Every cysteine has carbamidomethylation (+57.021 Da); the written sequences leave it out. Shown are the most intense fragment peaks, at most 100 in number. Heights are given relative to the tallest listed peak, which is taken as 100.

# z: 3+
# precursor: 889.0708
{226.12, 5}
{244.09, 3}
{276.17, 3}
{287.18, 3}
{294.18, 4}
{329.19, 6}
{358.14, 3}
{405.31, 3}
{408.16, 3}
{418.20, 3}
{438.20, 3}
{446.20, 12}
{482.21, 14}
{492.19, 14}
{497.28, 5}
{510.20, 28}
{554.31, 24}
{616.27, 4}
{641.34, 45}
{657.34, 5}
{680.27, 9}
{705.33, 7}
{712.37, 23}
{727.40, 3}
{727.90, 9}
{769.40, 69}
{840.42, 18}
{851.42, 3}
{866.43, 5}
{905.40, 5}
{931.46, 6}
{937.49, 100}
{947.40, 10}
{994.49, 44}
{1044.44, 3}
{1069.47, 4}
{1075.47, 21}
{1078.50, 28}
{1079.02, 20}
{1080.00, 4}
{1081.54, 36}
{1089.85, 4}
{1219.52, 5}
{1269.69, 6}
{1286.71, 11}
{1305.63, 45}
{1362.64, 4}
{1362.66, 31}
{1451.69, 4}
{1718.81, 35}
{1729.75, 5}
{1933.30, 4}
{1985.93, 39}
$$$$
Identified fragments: 226.12: GPA internal | 329.19: y3 | 438.20: P[Oxidation]GPP[Oxidation]G internal | 446.20: b5-CH4SO | 482.21: a5 | 492.19: b5-H2O | 497.28: y5 | 510.20: b5 | 554.31: y6 | 616.27: b7-CH4SO | 641.34: y7 | 680.27: b7 | 712.37: y8 | 769.40: y9 | 840.42: y10 | 937.49: y11 | 947.40: b10 | 1044.44: b11 | 1078.50: y25++ | 1081.54: y13 | 1451.69: y17 | 1718.81: y20 | 1985.93: y23
Candidates: {"GFTGM[Oxidation]P[Oxidation]GPP[Oxidation]GPP[Oxidation]GPSGESGPAGASGPAGPR": 0.70, "other": 0.30}
Measured neutral mass: 2664.191 Da

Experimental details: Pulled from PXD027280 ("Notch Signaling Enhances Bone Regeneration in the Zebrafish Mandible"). The sample was taken from Danio rerio. Sample details: material: regenerating mandible tissue. Enzyme used for proteolysis: trypsin. The mass spectrometer was Q Exactive HF. Fragments with a clear isotope pattern were recalculated as singly charged ions.